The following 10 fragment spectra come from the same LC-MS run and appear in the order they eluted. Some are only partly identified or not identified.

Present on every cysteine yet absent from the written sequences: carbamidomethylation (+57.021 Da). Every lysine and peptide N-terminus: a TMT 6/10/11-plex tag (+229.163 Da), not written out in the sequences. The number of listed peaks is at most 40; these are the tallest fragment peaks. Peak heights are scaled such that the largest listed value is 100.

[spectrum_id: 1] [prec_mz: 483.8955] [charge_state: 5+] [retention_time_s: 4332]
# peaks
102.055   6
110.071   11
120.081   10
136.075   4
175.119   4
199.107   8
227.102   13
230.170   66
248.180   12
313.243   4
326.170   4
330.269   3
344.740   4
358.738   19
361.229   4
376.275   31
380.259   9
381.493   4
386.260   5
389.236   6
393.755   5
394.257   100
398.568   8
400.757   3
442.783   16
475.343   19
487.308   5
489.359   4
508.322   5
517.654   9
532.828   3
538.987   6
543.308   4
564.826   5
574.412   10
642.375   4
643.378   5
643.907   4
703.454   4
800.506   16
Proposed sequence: KEAPPM(ox)EKPEVVK isolated at M+1 80% or KEAPP(ox)MEKPEVVK isolated at M+1 20%
Interpreted peaks (top candidate): 376.275 [y1] | 475.343 [y2] | 574.412 [y3] | 703.454 [y4] | 800.506 [y5] | 400.757 [y5++] | 643.907 [y7++] | 358.738 [b2++] | 394.257 [b3++] | 442.783 [b4++] | 564.826 [b6++] | 538.987 [b8+++] | 199.107 [internal PE-CO] | 227.102 [internal PE] | 326.170 [internal PEV] | 487.308 [internal EK] | 102.055 [immonium E] | 230.170 [cleaved tag]

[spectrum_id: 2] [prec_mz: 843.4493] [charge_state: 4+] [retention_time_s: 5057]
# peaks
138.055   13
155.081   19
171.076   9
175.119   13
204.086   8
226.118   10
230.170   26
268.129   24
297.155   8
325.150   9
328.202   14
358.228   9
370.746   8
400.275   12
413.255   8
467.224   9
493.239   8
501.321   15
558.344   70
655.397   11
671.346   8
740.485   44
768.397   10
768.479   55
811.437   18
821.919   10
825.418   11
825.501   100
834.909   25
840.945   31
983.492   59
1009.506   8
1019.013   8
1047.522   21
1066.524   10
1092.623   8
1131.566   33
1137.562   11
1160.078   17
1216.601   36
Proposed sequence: GLTGPIGPP(ox)GPAGANGEKGEVGPPGPSGSTGAR 35%
Interpreted peaks: 175.119 [y1] | 983.492 [y11] | 400.275 [b2] | 501.321 [b3] | 558.344 [b4] | 655.397 [b5] | 768.479 [b6] | 825.501 [b7] | 1092.623 [b10] | 1019.013 [y20-NH3++] | 1047.522 [y21-NH3++] | 1131.566 [y23-NH3++] | 1160.078 [y24-NH3++] | 1216.601 [y25-NH3++] | 740.485 [a6] | 155.081 [internal GP] | 171.076 [internal P(ox)G] | 226.118 [internal GPA] | 268.129 [internal GPP(ox)] | 297.155 [internal PAGA] | 325.150 [internal GPP(ox)G] | 467.224 [internal P(ox)GPAGA] | 493.239 [internal PP(ox)GPAG] | 230.170 [cleaved tag]

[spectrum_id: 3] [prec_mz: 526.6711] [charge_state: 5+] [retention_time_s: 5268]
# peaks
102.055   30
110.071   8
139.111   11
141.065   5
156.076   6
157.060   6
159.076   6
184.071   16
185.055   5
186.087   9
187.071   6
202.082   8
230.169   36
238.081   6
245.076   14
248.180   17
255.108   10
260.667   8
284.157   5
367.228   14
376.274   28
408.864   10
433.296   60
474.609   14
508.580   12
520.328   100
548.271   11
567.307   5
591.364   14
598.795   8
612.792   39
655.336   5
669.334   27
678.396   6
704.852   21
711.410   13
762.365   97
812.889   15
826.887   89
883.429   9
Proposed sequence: HAEQERDELADEIANSASGK isolated at M+1 98%
Share of listed intensity explained: 86%; Bonds covered: 14 of 19; Residues whose order the peaks leave open: A2-E3, Q4-D7, A14-N15
Interpreted peaks: 376.274 [y1] | 433.296 [y2] | 520.328 [y3] | 260.667 [y3++] | 591.364 [y4] | 678.396 [y5] | 367.228 [b1] | 567.307 [b3] | 284.157 [b3++] | 548.271 [b7++] | 612.792 [b8++] | 408.864 [b8+++] | 669.334 [b9++] | 704.852 [b10++] | 762.365 [b11++] | 508.580 [b11+++] | 826.887 [b12++] | 883.429 [b13++] | 141.065 [internal SA-H2O] | 159.076 [internal SA] | 184.071 [internal NS-H2O] | 186.087 [internal AN] | 187.071 [internal AD] | 202.082 [internal NS] | 245.076 [internal DE] | 102.055 [immonium E] | 110.071 [immonium H] | 230.169 [cleaved tag]

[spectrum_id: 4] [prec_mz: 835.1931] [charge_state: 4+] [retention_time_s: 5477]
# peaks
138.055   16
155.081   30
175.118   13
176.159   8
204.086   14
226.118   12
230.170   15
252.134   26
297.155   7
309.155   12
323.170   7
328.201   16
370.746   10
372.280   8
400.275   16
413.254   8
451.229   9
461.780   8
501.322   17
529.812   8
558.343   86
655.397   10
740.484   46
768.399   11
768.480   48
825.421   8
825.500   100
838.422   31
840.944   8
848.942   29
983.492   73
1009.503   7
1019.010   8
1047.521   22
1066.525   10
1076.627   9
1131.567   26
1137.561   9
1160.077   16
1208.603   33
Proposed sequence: GLTGPIGPPGPAGAP(ox)GDKGEAGPSGPP(ox)GPTGAR 60%
Interpreted peaks: 175.118 [y1] | 768.399 [y8] | 825.421 [y9] | 1009.503 [y11] | 1066.525 [y12] | 1137.561 [y13] | 840.944 [y16++] | 983.492 [y19++] | 1019.010 [y20++] | 1047.521 [y21++] | 1131.567 [y23++] | 1160.077 [y24++] | 1208.603 [y25++] | 838.422 [y26+++] | 400.275 [b2] | 501.322 [b3] | 558.343 [b4] | 655.397 [b5] | 768.480 [b6] | 825.500 [b7] | 1076.627 [b10] | 372.280 [a2] | 740.484 [a6] | 155.081 [internal GP] | 226.118 [internal GPA] | 252.134 [internal GPP] | 297.155 [internal PAGA] | 309.155 [internal GPPG] | 323.170 [internal PGPA] | 451.229 [internal PGPAGA] | 230.170 [cleaved tag]

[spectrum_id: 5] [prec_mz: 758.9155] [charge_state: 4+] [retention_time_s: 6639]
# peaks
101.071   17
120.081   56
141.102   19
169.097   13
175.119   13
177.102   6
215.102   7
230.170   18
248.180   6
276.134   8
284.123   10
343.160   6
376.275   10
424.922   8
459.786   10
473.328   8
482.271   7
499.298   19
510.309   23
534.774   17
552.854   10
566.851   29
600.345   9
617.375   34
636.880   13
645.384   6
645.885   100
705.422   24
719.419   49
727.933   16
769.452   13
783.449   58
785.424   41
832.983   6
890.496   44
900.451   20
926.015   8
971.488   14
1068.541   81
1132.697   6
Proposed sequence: TKTETITGFQVDAIPAN(deam)GQTPVQR isolated at M+1 90%
Share of listed intensity explained: 88%; Bonds covered: 17 of 23; Residues whose order the peaks leave open: T1-E4, G18-Q19, P21-Q23
Interpreted peaks: 175.119 [y1] | 499.298 [y4] | 600.345 [y5] | 785.424 [y7] | 900.451 [y8] | 971.488 [y9] | 1068.541 [y10] | 534.774 [y10++] | 459.786 [b4++] | 510.309 [b5++] | 1132.697 [b6] | 566.851 [b6++] | 617.375 [b7++] | 645.885 [b8++] | 719.419 [b9++] | 783.449 [b10++] | 832.983 [b11++] | 890.496 [b12++] | 926.015 [b13++] | 482.271 [y4-NH3] | 636.880 [b8-H2O++] | 141.102 [internal PA-CO] | 169.097 [internal PA] | 215.102 [internal VD] | 276.134 [internal FQ] | 284.123 [internal PAN(deam)] | 343.160 [internal QVD] | 101.071 [immonium Q] | 120.081 [immonium F] | 230.170 [cleaved tag]

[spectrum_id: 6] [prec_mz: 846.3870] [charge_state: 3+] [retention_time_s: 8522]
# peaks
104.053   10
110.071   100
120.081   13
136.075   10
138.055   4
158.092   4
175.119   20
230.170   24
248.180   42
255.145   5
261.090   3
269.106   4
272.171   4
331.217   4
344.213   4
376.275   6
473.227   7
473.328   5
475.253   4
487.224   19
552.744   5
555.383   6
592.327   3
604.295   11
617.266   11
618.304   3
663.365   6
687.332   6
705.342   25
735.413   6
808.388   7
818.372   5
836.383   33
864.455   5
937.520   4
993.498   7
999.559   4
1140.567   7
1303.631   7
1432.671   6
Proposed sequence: NMETMHMEYFEEAVNYLR isolated at M+1 99%
Share of listed intensity explained: 77%; Bonds covered: 13 of 17; Residues whose order the peaks leave open: A13-L17
Interpreted peaks: 175.119 [y1] | 735.413 [y6] | 864.455 [y7] | 993.498 [y8] | 1140.567 [y9] | 1303.631 [y10] | 1432.671 [y11] | 344.213 [b1] | 475.253 [b2] | 604.295 [b3] | 705.342 [b4] | 836.383 [b5] | 487.224 [b6++] | 552.744 [b7++] | 617.266 [b8++] | 158.092 [y1-NH3] | 687.332 [b4-H2O] | 818.372 [b5-H2O] | 808.388 [a5] | 261.090 [internal ME] | 269.106 [internal MH] | 104.053 [immonium M] | 110.071 [immonium H] | 120.081 [immonium F] | 136.075 [immonium Y] | 230.170 [cleaved tag]

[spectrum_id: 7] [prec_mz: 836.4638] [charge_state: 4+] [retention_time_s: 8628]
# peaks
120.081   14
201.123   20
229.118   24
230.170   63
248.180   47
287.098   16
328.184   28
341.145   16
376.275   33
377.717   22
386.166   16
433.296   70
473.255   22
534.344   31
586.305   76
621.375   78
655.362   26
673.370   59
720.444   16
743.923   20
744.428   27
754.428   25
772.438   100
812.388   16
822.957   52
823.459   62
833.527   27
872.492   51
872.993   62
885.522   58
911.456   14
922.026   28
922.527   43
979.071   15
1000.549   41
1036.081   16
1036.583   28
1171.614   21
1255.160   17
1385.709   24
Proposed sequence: DQLSVLDNGVDIVVGTPGRLDDLVSTGK isolated at M+2 99%
Share of listed intensity explained: 83%; Bonds covered: 18 of 27; Residues whose order the peaks leave open: D1-Q2, L3-S4, N8-G9, G15-T16, P17-D22
Interpreted peaks: 376.275 [y1] | 433.296 [y2] | 534.344 [y3] | 621.375 [y4] | 720.444 [y5] | 833.527 [y6] | 743.923 [y12++] | 822.957 [y14++] | 872.492 [y15++] | 922.026 [y16++] | 1036.081 [y18++] | 473.255 [b2] | 673.370 [b4] | 772.438 [b5] | 885.522 [b6] | 1000.549 [b7] | 1171.614 [b9] | 1385.709 [b11] | 655.362 [b4-H2O] | 754.428 [b5-H2O] | 201.123 [internal LS] | 229.118 [internal LD] | 287.098 [internal DNG] | 328.184 [internal VLD] | 386.166 [internal DNGV] | 230.170 [cleaved tag] | 744.428 [y12++ M+1] | 823.459 [y14++ M+1] | 872.993 [y15++ M+1] | 922.527 [y16++ M+1] | 1036.583 [y18++ M+1]

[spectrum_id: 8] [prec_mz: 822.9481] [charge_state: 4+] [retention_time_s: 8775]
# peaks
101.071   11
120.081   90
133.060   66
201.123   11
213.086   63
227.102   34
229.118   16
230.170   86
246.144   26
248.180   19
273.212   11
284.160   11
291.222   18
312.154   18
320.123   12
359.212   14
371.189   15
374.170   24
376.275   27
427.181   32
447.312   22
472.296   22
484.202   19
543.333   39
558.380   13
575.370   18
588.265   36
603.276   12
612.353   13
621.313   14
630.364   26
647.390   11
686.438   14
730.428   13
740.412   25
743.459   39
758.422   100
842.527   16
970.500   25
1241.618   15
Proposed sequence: ELASQPDVDGFLVGGASLKPEFVDIIN 90%
Share of listed intensity explained: 77%; Bonds covered: 9 of 26; Termini: one end was not made by the enzyme; Residues whose order the peaks leave open: P6-D7, V8-G10, F11-I25
Interpreted peaks: 133.060 [y1] | 246.144 [y2] | 359.212 [b1] | 472.296 [b2] | 543.333 [b3] | 630.364 [b4] | 758.422 [b5] | 970.500 [b7] | 1241.618 [b10] | 229.118 [y2-NH3] | 612.353 [b4-H2O] | 740.412 [b5-H2O] | 730.428 [a5] | 201.123 [internal SL] | 213.086 [internal PD] | 227.102 [internal PE] | 312.154 [internal PDV] | 320.123 [internal DGF] | 374.170 [internal PEF] | 427.181 [internal PDVD] | 484.202 [internal PDVDG] | 558.380 [internal SLK] | 588.265 [internal PEFVD] | 101.071 [immonium Q] | 120.081 [immonium F] | 230.170 [cleaved tag]

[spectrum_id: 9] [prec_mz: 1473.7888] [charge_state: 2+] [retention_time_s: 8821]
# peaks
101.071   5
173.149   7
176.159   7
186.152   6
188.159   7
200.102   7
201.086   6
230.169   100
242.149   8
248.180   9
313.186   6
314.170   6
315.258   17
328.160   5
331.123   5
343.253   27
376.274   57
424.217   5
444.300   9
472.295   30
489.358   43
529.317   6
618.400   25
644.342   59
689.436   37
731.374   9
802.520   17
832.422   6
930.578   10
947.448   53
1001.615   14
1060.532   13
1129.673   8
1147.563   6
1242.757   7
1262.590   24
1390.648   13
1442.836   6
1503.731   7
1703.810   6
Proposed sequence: LEGDSTDLSDQIAELQAQIAELK isolated at M+1 99%
Share of listed intensity explained: 94%; Bonds covered: 21 of 22; Residues whose order the peaks leave open: A13-E14
Interpreted peaks: 376.274 [y1] | 489.358 [y2] | 618.400 [y3] | 689.436 [y4] | 802.520 [y5] | 930.578 [y6] | 1001.615 [y7] | 1129.673 [y8] | 1242.757 [y9] | 1442.836 [y11] | 343.253 [b1] | 472.295 [b2] | 529.317 [b3] | 644.342 [b4] | 731.374 [b5] | 832.422 [b6] | 947.448 [b7] | 1060.532 [b8] | 1147.563 [b9] | 1262.590 [b10] | 1390.648 [b11] | 1503.731 [b12] | 1703.810 [b14] | 315.258 [a1] | 444.300 [a2] | 200.102 [internal QA] | 201.086 [internal AE] | 242.149 [internal QI] | 313.186 [internal QIA] | 314.170 [internal IAE] | 328.160 [internal QAQ] | 331.123 [internal SDQ] | 101.071 [immonium Q] | 230.169 [cleaved tag]

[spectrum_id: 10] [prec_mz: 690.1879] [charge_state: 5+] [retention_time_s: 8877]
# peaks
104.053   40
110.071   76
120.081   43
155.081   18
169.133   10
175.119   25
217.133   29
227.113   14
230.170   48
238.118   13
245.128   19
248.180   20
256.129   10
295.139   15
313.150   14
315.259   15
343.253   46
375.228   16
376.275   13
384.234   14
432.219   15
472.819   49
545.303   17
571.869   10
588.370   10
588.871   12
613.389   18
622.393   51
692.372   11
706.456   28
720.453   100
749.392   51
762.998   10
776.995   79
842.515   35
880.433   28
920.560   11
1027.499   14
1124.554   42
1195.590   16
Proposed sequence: LPFKPTTPVIMVGPGTGVAPFMGFIQER isolated at M+1 99%
Share of listed intensity explained: 78%; Bonds covered: 17 of 27; Residues whose order the peaks leave open: P2-K4, P5-T6, P8-V9, V12-G13, P14-V18, Q26-E27
Interpreted peaks: 175.119 [y1] | 432.219 [y3] | 545.303 [y4] | 692.372 [y5] | 749.392 [y6] | 880.433 [y7] | 1027.499 [y8] | 1124.554 [y9] | 1195.590 [y10] | 343.253 [b1] | 472.819 [b4++] | 571.869 [b6++] | 622.393 [b7++] | 720.453 [b9++] | 776.995 [b10++] | 842.515 [b11++] | 920.560 [b13++] | 613.389 [b7-H2O++] | 315.259 [a1] | 155.081 [internal GP] | 217.133 [internal PF-CO] | 238.118 [internal PGT-H2O] | 245.128 [internal PF] | 256.129 [internal PGT] | 313.150 [internal GPGT] | 104.053 [immonium M] | 120.081 [immonium F] | 230.170 [cleaved tag]

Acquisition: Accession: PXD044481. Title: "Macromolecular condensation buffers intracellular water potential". Sample organism: Mus musculus. Primary mouse lung fibroblasts were adapted for two weeks to different temperatures and medium osmolarities to study proteome and phosphoproteome adaptation to changes in water potential. Ten samples (five conditions in duplicate) were TMT-labelled, pooled and fractionated. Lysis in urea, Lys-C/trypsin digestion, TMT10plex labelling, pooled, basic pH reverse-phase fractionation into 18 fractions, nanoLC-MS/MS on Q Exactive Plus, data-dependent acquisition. Sample details: material: primary lung fibroblasts; tmt channels: control, hypoosmotic, hyperosmotic, low temperature, high temperature (duplicates) mixed in one run. The peptides come from proteins digested with trypsin. Fragmentation mode: HCD.